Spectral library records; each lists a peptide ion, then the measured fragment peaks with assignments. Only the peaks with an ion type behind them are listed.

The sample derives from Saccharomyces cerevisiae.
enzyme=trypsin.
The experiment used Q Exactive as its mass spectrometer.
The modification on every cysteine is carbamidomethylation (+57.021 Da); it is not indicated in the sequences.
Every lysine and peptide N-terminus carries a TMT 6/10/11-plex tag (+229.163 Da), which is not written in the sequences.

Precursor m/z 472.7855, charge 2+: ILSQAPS
<pre>
141.1027 [4] (int AP-CO)
169.0976 [5] (int AP)
185.0926 [4] (y2-H2O)
198.0879 [1] (int SQ-H2O)
203.1032 [100] (y2)
216.0985 [2] (int SQ)
230.1709 [34] (tag ion)
274.1408 [2] (y3)
315.2601 [17] (a1)
343.2551 [38] (b1)
428.3441 [3] (a2)
456.3395 [34] (b2)
515.3763 [4] (a3)
525.3611 [25] (b3-H2O)
543.3717 [38] (b3)
643.4355 [24] (a4)
653.4197 [16] (b4-H2O)
671.4304 [41] (b4)
714.4730 [7] (a5)
725.4412 [2] (b5-NH3)
742.4678 [8] (b5)
</pre>
ID confidence: high, 95%

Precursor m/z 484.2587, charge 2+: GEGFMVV
<pre>
118.0866 [22] (y1)
120.0812 [37] (F immonium)
217.1553 [13] (y2)
230.1709 [54] (tag ion)
287.1927 [11] (b1)
388.2397 [3] (a2)
416.2352 [14] (b2)
473.2562 [63] (b3)
592.3305 [72] (a4)
620.3256 [100] (b4)
723.3714 [14] (a5)
751.3680 [14] (b5)
</pre>
ID confidence: high, 95%